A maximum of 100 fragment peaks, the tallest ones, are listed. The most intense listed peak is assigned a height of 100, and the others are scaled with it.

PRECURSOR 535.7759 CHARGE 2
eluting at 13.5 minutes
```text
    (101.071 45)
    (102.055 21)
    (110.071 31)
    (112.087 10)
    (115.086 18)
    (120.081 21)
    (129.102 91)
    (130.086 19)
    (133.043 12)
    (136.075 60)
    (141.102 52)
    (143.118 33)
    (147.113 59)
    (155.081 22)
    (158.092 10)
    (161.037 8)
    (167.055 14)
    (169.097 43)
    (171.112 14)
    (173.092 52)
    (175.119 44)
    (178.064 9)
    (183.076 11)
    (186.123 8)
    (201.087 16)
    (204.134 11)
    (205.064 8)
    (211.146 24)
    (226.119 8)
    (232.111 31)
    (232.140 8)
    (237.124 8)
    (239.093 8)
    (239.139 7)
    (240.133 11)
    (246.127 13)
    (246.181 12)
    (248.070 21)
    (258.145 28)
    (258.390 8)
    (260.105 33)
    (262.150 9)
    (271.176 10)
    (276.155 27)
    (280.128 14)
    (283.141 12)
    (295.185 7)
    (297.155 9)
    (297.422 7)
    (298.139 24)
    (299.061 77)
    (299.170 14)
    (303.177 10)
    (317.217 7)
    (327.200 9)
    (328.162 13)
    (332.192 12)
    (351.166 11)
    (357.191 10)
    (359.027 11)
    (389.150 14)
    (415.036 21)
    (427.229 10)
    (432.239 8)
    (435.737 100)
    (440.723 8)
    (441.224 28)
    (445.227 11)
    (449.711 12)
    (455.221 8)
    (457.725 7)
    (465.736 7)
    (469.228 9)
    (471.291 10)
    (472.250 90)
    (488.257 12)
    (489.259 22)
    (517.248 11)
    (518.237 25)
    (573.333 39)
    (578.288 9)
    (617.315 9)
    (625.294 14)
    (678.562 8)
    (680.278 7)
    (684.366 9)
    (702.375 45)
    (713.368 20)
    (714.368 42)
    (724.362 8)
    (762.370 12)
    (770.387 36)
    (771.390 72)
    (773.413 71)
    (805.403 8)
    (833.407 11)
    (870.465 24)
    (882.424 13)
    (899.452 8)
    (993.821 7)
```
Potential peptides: {"EAPAEGAQAVK": "99%"}
Calculated mass: 1069.5404 Da
Error: -2.9 ppm
Intensity explained: 33%
Bonds covered: 7 of 10
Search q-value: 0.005
Protein: RNA helicase (LOC116303995, A0A6P8IRB1)
Precursor neutral mass: 1069.537 Da
Termini: one end was not made by the enzyme
Order not fixed by the main ion series: E1-A2, G6-Q8
What each peak is: Imm-Q (101.07) | a1 (102.06) | y1-H2O (129.10) | y1-NH3 (130.09) | y1 (147.11) | a2 (173.09) | b2-H2O (183.08) | b2 (201.09) | internal APA (240.13) | y2 (246.18) | b3-H2O (280.13) | b3 (298.14) | internal QAV (299.17) | y3 (317.22) | internal GAQA (328.16) | b4-H2O (351.17) | y9^2 (435.74) | y6 (573.33) | y7-H2O (684.37) | y7 (702.38) | y8 (773.41) | y9 (870.47)

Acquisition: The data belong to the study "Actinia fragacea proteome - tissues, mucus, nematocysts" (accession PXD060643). Organism(s): Actinia fragacea. Sample details: material: nematocysts; extract: SDT buffer protein extract, trypsin digest. Proteins were proteolysed with trypsin. Tandem mass spectra were obtained on Q Exactive HF.